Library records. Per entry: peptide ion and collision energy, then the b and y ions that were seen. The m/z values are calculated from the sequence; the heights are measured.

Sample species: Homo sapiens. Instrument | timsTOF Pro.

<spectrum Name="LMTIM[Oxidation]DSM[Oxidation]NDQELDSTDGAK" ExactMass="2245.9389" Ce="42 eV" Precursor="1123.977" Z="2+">
<mz>578.278 606.299 721.326 806.389 955.393 1439.595</mz>
<intensity>22.5 100.0 85.3 42.2 72.6 51.0</intensity>
<annotation>"y6" "b5" "b6" "y8" "b8" "y13"</annotation>
</spectrum>

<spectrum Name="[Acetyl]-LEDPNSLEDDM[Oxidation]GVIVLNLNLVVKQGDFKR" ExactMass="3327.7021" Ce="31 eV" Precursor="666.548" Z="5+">
<mz>439.746 489.280 538.814 652.378 822.483 878.484 977.553</mz>
<intensity>41.8 37.9 41.0 28.5 3.9 100.0 48.4</intensity>
<annotation>"y7++" "y8++" "y9++" "y11++" "y14++" "y7" "y8"</annotation>
</spectrum>

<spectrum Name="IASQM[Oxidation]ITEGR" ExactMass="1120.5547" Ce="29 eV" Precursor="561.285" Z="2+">
<mz>232.140 361.183 462.231 547.254 575.315 660.339 722.350 850.409 937.441 947.450 1008.478</mz>
<intensity>36.5 99.6 100.0 45.4 35.3 51.3 66.4 39.9 23.1 22.3 19.8</intensity>
<annotation>"y2" "y3" "y4" "b5" "y5" "b6" "y6" "y7" "y8" "b9" "y9"</annotation>
</spectrum>

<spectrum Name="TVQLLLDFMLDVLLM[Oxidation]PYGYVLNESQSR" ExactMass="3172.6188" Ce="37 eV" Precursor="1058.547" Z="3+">
<mz>477.242 555.350 606.284 668.434 706.844 720.327 780.362 783.461 836.904 1000.493 1061.570 1412.680</mz>
<intensity>74.1 88.8 47.6 89.5 46.9 18.9 37.1 44.8 100.0 68.6 51.0 32.2</intensity>
<annotation>"y4" "b5" "y5" "b6" "y12++" "y6" "y13++" "b7" "y14++" "y17++" "b9" "y12"</annotation>
</spectrum>